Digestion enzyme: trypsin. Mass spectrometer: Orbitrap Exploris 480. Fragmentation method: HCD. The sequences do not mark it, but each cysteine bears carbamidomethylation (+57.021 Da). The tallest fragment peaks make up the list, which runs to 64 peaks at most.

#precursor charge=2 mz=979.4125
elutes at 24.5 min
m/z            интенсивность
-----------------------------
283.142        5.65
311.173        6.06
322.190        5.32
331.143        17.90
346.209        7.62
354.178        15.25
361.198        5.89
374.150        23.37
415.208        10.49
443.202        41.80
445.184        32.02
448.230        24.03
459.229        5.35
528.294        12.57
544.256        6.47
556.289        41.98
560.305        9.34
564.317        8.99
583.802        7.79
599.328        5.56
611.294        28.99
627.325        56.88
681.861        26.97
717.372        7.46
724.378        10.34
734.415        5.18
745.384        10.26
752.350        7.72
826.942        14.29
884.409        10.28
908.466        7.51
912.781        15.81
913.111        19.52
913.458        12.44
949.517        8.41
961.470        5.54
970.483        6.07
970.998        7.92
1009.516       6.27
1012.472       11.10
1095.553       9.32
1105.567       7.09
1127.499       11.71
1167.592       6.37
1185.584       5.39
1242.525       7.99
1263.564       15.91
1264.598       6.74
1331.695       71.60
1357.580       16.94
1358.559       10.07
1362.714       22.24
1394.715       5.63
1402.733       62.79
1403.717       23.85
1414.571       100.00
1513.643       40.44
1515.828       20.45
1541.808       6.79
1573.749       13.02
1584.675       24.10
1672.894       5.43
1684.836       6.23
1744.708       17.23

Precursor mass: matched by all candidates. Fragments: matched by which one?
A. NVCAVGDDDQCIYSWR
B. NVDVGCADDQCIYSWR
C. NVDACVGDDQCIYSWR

Candidate A, NVCAVGDDDQCIYSWR.

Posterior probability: 0.99
Fragment matches: internal-VCA = 331.143 | y2 = 361.198 | b3 = 374.150 | b4 = 445.184 | y3 = 448.230 | b5 = 544.256 | y4 = 611.294 | y5 = 724.378 | y6 = 884.409 | y7 = 1012.472 | y8 = 1127.499 | y9 = 1242.525 | y11 = 1414.571 | y12 = 1513.643 | y13 = 1584.675 | y14 = 1744.708
Probably co-isolated: AAYHIAPEGVSQGLFAAQK, charge 2, m/z 979.51; its peaks: y3 = 346.209 | b4 = 443.202 | b5 = 556.289 | y5 = 564.317 | b6 = 627.325 | y9 = 949.517 | b10 = 1009.516 | y13 = 1331.695 | b14 = 1394.715 | y14 = 1402.733 | y15 = 1515.828